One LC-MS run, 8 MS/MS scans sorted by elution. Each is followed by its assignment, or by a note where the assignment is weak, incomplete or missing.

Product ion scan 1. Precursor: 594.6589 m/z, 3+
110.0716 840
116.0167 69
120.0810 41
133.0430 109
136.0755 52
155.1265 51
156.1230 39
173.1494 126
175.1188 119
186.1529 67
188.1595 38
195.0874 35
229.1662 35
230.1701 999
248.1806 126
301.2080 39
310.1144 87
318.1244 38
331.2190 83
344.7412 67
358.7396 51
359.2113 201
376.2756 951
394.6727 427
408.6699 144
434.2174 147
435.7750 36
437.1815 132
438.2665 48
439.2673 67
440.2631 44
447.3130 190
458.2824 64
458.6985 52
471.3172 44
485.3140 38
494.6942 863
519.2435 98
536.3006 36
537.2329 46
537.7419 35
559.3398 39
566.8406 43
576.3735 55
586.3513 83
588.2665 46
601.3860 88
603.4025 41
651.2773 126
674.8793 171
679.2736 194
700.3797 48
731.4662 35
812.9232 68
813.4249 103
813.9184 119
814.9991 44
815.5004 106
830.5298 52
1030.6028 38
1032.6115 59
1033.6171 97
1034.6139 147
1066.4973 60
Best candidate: (tmt)-EK(tmt)PGVYTDVC(cam)R (very likely)
Molecular formula: C72[13C]8H130N18[15N]2O23S | Share of listed intensity explained: 25%
Peak labels:
m/z 230.1701: intact tag
m/z 359.2113: b1
m/z 674.8793: b8 2+
m/z 434.2174: y3
m/z 175.1188: y1
m/z 133.0430: imm(C(cam))
m/z 331.2190: a1
m/z 1066.4973: y9
m/z 136.0755: imm(Y)
m/z 358.7396: b2 2+
m/z 566.8406: b6 2+
m/z 318.1244: y2-NH3
m/z 485.3140: b5 2+
m/z 435.7750: b4 2+

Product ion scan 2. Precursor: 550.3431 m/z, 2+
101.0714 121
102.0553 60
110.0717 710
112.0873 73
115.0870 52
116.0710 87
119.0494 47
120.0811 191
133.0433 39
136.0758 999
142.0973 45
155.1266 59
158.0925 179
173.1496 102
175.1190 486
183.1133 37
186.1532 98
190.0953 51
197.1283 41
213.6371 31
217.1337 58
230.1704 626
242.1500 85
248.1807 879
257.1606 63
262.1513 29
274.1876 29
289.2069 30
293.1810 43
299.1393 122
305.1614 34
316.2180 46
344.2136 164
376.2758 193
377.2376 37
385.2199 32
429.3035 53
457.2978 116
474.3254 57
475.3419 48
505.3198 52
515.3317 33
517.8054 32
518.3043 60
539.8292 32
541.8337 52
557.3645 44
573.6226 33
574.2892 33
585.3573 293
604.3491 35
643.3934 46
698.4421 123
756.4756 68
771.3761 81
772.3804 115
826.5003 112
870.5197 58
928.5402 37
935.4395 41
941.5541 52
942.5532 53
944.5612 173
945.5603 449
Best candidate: (tmt)-NLQLQVR (near certain)
Molecular formula: C45[13C]4H87N14[15N]O13 | Share of listed intensity explained: 33% | Source protein: Inter-alpha-trypsin inhibitor heavy chain 4 (ITIH4, A0A8C0M760)
Peak labels:
m/z 230.1704: intact tag
m/z 175.1190: y1
m/z 585.3573: b3
m/z 158.0925: y1-NH3
m/z 344.2136: b1
m/z 698.4421: b4
m/z 101.0714: imm(Q)
m/z 457.2978: b2
m/z 826.5003: b5
m/z 112.0873: imm(R-NH3)
m/z 756.4756: y6
m/z 257.1606: y2-NH3
m/z 429.3035: a2
m/z 541.8337: parent-NH3 2+
m/z 316.2180: a1
m/z 643.3934: y5
m/z 557.3645: a3
m/z 515.3317: y4
m/z 385.2199: y3-NH3
m/z 274.1876: y2

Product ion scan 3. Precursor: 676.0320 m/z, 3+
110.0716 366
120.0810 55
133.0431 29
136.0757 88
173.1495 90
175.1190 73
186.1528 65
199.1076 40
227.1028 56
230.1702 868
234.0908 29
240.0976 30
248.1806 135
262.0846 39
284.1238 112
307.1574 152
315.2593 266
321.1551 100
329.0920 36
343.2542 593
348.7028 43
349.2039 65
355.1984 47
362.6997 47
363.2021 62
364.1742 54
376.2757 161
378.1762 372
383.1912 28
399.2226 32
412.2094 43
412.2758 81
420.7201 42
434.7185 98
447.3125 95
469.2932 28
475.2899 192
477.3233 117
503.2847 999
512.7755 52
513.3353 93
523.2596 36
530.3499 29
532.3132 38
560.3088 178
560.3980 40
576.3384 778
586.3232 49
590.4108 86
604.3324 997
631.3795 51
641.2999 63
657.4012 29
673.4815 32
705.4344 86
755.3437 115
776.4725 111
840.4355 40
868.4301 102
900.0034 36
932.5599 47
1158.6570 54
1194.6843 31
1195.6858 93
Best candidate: (tmt)-NC(cam)HNLPEGVADLTK(tmt) (near certain)
Molecular formula: C81[13C]8H146N22[15N]2O27S | Share of listed intensity explained: 33% | Source protein: Stimulator of chondrosis 1 (SCRG1, A0A8C0NQW5)
Peak labels:
m/z 230.1702: intact tag
m/z 378.1762: b4 2+
m/z 110.0716: imm(H)
m/z 376.2757: y1
m/z 477.3233: y2
m/z 755.3437: b4
m/z 284.1238: PEG internal
m/z 776.4725: y5
m/z 868.4301: b5
m/z 321.1551: b3 2+
m/z 434.7185: b5 2+
m/z 590.4108: y3
m/z 705.4344: y4
m/z 641.2999: b3
m/z 1158.6570: y9
m/z 932.5599: y7
m/z 840.4355: a5
m/z 399.2226: VADL internal
m/z 133.0431: imm(C(cam))
m/z 383.1912: PEGV internal

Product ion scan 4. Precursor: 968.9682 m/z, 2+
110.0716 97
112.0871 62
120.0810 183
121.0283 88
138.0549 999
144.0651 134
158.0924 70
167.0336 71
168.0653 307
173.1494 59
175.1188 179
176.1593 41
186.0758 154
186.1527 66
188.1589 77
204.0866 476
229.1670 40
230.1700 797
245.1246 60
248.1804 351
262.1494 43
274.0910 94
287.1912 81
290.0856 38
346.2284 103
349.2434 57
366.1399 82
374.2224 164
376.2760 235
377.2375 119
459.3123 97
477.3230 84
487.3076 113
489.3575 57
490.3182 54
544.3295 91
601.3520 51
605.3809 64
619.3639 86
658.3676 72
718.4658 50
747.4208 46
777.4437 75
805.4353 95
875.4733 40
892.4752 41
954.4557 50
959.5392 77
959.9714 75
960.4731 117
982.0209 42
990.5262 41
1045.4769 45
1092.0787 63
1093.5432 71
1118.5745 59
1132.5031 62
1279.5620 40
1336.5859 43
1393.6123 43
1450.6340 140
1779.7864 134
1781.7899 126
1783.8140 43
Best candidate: (tmt)-GSLGGGFSSGGFSGGSFSR (likely) or (tmt)-GSIGGGFSSGGFSGGSFSR (long shot)
The I/L forms fit the peaks equally well.
Peak labels for the leading candidate:
m/z 230.1700: intact tag
m/z 120.0810: imm(F)
m/z 175.1188: y1
m/z 374.2224: b2
m/z 1450.6340: y16
m/z 960.4731: parent-NH3 2+
m/z 487.3076: b3
m/z 346.2284: a2
m/z 459.3123: a3
m/z 805.4353: b7
m/z 544.3295: b4
m/z 287.1912: b1
m/z 959.9714: parent-H2O 2+
m/z 777.4437: a7
m/z 658.3676: b6
m/z 1093.5432: b11
m/z 158.0924: y1-NH3
m/z 112.0871: imm(R-NH3)
m/z 1132.5031: y12
m/z 245.1246: y2-NH3
m/z 601.3520: b5
m/z 1045.4769: y11
m/z 262.1494: y2
m/z 1336.5859: y14
m/z 1393.6123: y15
m/z 892.4752: b8
m/z 1279.5620: y13
Probable co-eluting peptide: (tmt)-FLEQQNQVLQTK(tmt) [z=2] - y1 376.2760, y2 477.3230, y3 605.3809, b3 619.3639, y4 718.4658, b4 747.4208

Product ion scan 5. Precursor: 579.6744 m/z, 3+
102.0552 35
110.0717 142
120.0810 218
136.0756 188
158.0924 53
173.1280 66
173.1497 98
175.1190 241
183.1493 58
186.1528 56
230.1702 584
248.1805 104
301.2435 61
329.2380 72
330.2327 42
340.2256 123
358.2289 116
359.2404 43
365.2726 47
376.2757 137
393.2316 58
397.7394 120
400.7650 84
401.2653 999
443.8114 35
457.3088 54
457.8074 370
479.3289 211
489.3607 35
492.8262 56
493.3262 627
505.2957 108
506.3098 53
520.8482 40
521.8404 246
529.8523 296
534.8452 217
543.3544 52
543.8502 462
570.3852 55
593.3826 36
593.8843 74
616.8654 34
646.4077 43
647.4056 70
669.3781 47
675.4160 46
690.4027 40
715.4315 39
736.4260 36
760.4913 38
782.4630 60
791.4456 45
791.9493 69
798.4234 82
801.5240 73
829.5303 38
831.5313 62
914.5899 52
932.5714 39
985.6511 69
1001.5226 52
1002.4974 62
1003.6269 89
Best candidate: (tmt)-QFPILDDFK(tmt)R (very likely)
Molecular formula: C76[13C]8H131N17[15N]2O20 | Share of listed intensity explained: 22% | Source protein: Serpin family D member 1 (SERPIND1, A0A8I3PPY1)
Peak labels:
m/z 230.1702: intact tag
m/z 175.1190: y1
m/z 120.0810: imm(F)
m/z 340.2256: y3 2+
m/z 397.7394: y4 2+
m/z 358.2289: b1
m/z 505.2957: b2
m/z 158.0924: y1-NH3
m/z 330.2327: a1
m/z 690.4027: y9 2+
m/z 715.4315: b4
m/z 616.8654: y8 2+

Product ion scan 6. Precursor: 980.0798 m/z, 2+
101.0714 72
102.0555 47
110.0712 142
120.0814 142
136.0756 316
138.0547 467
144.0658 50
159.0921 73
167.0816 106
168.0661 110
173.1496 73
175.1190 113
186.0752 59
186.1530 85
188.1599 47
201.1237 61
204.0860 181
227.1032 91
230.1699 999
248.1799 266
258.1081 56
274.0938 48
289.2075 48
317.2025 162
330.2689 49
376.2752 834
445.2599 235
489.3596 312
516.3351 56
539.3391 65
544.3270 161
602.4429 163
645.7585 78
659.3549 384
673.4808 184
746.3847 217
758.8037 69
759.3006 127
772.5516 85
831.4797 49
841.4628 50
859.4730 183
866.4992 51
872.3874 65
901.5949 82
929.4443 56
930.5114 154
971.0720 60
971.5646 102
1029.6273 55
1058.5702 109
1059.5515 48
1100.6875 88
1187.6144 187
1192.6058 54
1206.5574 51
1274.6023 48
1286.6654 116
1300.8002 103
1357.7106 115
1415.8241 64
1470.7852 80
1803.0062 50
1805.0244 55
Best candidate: (tmt)-SQVDSLAQEVALLK(tmt) (near certain)
Molecular formula: C81[13C]8H153N19[15N]2O27 | Share of listed intensity explained: 63% | Source protein: C-type lectin domain family 3 member B (CLEC3B, A0A8C0N269)
Peak labels:
m/z 230.1699: intact tag
m/z 376.2752: y1
m/z 659.3549: b4
m/z 489.3596: y2
m/z 445.2599: b2
m/z 746.3847: b5
m/z 1187.6144: b9
m/z 673.4808: y4
m/z 859.4730: b6
m/z 602.4429: y3
m/z 317.2025: b1
m/z 544.3270: b3
m/z 930.5114: b7
m/z 1286.6654: b10
m/z 1357.7106: b11
m/z 1058.5702: b8
m/z 1300.8002: y10
m/z 971.5646: parent-NH3 2+
m/z 1100.6875: y8
m/z 772.5516: y5
m/z 901.5949: y6
m/z 1470.7852: b12
m/z 101.0714: imm(Q)
m/z 1415.8241: y11
m/z 201.1237: SL internal
m/z 971.0720: parent-H2O 2+
m/z 516.3351: a3
m/z 258.1081: QE internal
m/z 841.4628: b6-H2O
m/z 831.4797: a6
m/z 289.2075: a1
m/z 102.0555: imm(E)

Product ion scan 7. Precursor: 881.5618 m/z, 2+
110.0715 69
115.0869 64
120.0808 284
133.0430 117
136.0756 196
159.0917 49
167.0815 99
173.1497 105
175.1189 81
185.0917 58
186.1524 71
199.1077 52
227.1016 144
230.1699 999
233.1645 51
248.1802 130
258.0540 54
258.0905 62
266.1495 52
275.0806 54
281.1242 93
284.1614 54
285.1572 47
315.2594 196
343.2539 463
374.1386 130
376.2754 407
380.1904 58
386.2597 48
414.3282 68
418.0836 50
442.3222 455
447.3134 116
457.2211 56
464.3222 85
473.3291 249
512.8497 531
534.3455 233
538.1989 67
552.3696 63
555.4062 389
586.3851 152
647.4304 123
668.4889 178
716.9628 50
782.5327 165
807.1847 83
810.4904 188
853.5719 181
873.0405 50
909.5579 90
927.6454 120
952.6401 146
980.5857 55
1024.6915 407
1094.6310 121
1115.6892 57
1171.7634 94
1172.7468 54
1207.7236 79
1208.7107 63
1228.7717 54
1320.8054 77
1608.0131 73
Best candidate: (tmt)-LVLLNAVYLSAK(tmt) (near certain)
Molecular formula: C78[13C]8H146N16[15N]2O20 | Share of listed intensity explained: 55% | Source protein: Serpin family G member 1 (SERPING1, A0A8P0NZC4)
Peak labels:
m/z 230.1699: intact tag
m/z 343.2539: b1
m/z 442.3222: b2
m/z 376.2754: y1
m/z 555.4062: b3
m/z 534.3455: y3
m/z 315.2594: a1
m/z 136.0756: imm(Y)
m/z 810.4904: y5
m/z 853.5719: b6
m/z 668.4889: b4
m/z 782.5327: b5
m/z 952.6401: b7
m/z 647.4304: y4
m/z 1094.6310: y8
m/z 447.3134: y2
m/z 909.5579: y6
m/z 1207.7236: y9
m/z 1320.8054: y10
m/z 414.3282: a2
m/z 1115.6892: b8
m/z 980.5857: y7
m/z 1228.7717: b9
m/z 873.0405: parent-NH3 2+
m/z 285.1572: NAV internal

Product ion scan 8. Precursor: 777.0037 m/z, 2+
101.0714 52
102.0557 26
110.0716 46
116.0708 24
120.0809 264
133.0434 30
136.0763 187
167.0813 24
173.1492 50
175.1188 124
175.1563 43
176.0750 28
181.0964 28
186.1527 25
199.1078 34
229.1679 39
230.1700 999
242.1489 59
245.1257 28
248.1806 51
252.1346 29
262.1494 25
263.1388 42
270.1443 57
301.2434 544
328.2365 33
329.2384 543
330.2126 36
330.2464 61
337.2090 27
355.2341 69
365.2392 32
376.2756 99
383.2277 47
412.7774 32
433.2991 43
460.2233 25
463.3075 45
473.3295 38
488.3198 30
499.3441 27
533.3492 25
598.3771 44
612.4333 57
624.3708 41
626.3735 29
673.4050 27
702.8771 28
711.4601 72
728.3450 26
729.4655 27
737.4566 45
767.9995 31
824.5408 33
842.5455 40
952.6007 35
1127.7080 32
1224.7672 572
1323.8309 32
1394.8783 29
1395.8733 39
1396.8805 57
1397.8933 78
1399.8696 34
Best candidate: (tmt)-VPTALLQLLLSR (near certain)
Molecular formula: C69[13C]4H130N17[15N]O18 | Share of listed intensity explained: 67% | Source protein: Galectin-3-binding protein (CANT1, A0A8C0RWJ2)
Peak labels:
m/z 230.1700: intact tag
m/z 1224.7672: y11
m/z 301.2434: a1
m/z 329.2384: b1
m/z 175.1188: y1
m/z 711.4601: b5
m/z 355.2341: LLQ internal
m/z 242.1489: LQ internal
m/z 270.1443: PTA internal
m/z 101.0714: imm(Q)
m/z 383.2277: PTAL internal
m/z 598.3771: b4
m/z 624.3708: PTALLQ internal
m/z 842.5455: y7
m/z 952.6007: b7
m/z 199.1078: PT internal
m/z 824.5408: b6
m/z 365.2392: y6 2+
m/z 1127.7080: y10
m/z 767.9995: parent-H2O 2+
m/z 488.3198: y4
m/z 252.1346: PTA-H2O internal
m/z 181.0964: PT-H2O internal
m/z 245.1257: y2-NH3
m/z 499.3441: a3
m/z 729.4655: y6
m/z 262.1494: y2

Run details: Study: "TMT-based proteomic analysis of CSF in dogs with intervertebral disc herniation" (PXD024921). organism=Canis lupus familiaris. The sample: material: cerebrospinal fluid; multiplexed groups: intervertebral disc herniation and healthy control, with pooled internal standard. enzyme=trypsin. Data were collected on Q Exactive Plus.